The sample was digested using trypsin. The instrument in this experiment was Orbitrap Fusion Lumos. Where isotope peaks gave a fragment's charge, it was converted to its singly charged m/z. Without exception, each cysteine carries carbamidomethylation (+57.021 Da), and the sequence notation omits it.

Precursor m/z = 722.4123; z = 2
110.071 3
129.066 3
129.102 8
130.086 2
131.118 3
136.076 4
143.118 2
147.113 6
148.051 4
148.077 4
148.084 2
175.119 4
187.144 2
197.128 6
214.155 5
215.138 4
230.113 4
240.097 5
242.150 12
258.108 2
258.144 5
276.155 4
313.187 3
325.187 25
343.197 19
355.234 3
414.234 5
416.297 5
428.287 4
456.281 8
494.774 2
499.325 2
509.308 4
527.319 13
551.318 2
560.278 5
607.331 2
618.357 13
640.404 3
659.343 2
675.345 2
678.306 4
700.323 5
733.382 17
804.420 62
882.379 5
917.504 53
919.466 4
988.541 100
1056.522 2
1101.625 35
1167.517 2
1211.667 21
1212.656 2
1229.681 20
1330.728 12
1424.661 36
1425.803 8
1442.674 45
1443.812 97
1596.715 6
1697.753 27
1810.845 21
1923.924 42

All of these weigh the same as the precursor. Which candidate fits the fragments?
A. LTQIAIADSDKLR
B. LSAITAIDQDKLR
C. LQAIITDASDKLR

The answer is LTQIAIADSDKLR, option A.

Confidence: 99%
Ions assigned: 175.119 y1 | 187.144 a2 | 197.128 b2-H2O | 214.155 internal-QI-CO | 215.138 b2 | 230.113 internal-TQ | 242.150 internal-QI | 313.187 internal-QIA | 325.187 b3-H2O | 343.197 b3 | 414.234 internal-TQIA | 416.297 y3 | 428.287 a4 | 456.281 b4 | 494.774 y9 2+ | 499.325 a5 | 509.308 b5-H2O | 527.319 b5 | 551.318 y10 2+ | 618.357 y5 | 640.404 b6 | 733.382 y6 | 804.420 y7 | 917.504 y8 | 988.541 y9 | 1101.625 y10 | 1211.667 y11-H2O | 1212.656 y11-NH3 | 1229.681 y11 | 1330.728 y12 | 1443.812 parent